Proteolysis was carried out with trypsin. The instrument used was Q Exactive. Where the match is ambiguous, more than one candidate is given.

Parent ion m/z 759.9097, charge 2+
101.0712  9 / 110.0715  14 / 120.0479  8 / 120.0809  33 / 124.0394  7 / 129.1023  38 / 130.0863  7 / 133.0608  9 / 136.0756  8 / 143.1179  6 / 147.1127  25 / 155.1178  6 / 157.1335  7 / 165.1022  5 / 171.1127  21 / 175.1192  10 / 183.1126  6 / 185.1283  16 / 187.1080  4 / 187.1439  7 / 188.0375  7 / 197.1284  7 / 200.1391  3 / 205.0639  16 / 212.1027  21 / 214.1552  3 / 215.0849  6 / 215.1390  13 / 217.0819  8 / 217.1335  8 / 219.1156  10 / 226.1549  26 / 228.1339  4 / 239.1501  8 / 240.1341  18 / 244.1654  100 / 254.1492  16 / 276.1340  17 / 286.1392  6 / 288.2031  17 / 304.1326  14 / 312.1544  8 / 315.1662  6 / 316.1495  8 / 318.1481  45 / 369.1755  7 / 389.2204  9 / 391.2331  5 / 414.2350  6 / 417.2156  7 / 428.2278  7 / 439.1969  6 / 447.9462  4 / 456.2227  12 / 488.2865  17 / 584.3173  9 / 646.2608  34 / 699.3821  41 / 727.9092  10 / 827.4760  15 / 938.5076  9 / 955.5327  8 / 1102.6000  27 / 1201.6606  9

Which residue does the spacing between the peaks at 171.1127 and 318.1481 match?
Measured gap 147.0354 versus residue mass 147.0354: a match to methionine (M) with oxidation.

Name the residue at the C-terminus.
It is lysine (K).

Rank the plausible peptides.
IGM[+15.9949]VFQKPNPFPK
Certainty: high

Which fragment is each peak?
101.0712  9 [immonium Q] / 110.0715  14 [none] / 120.0479  8 [none] / 120.0809  33 [immonium F] / 124.0394  7 [none] / 129.1023  38 [y1-H2O] / 130.0863  7 [y1-NH3] / 133.0608  9 [none] / 136.0756  8 [none] / 143.1179  6 [a2] / 147.1127  25 [y1] / 155.1178  6 [none] / 157.1335  7 [none] / 165.1022  5 [none] / 171.1127  21 [b2] / 175.1192  10 [none] / 183.1126  6 [none] / 185.1283  16 [none] / 187.1080  4 [none] / 187.1439  7 [none] / 188.0375  7 [none] / 197.1284  7 [none] / 200.1391  3 [none] / 205.0639  16 [internal-GM[+15.9949]] / 212.1027  21 [internal-PN] / 214.1552  3 [none] / 215.0849  6 [none] / 215.1390  13 [none] / 217.0819  8 [none] / 217.1335  8 [none] / 219.1156  10 [none] / 226.1549  26 [y2-H2O] / 228.1339  4 [none] / 239.1501  8 [none] / 240.1341  18 [none] / 244.1654  100 [y2] / 254.1492  16 [b3-CH4SO] / 276.1340  17 [internal-FQ] / 286.1392  6 [none] / 288.2031  17 [none] / 304.1326  14 [internal-GM[+15.9949]V] / 312.1544  8 [none] / 315.1662  6 [none] / 316.1495  8 [none] / 318.1481  45 [b3] / 369.1755  7 [none] / 389.2204  9 [a4] / 391.2331  5 [y3] / 414.2350  6 [none] / 417.2156  7 [b4] / 428.2278  7 [none] / 439.1969  6 [none] / 447.9462  4 [none] / 456.2227  12 [internal-PNPF] / 488.2865  17 [y4] / 584.3173  9 [none] / 646.2608  34 [none] / 699.3821  41 [y6] / 727.9092  10 [p-CH4SO++] / 827.4760  15 [y7] / 938.5076  9 [y8-NH3] / 955.5327  8 [y8] / 1102.6000  27 [y9] / 1201.6606  9 [y10]

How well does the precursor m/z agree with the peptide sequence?
The theoretical value, m/z 759.9105, yields a relative error of -1.1 ppm.

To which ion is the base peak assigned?
The peak at m/z 244.1654 is assigned to y2, which represents the last 2 residues (PK), charge 1+.

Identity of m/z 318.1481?
The peak at m/z 318.1481 is the ion b3, which here means the first 3 residues (IGM), charge 1+.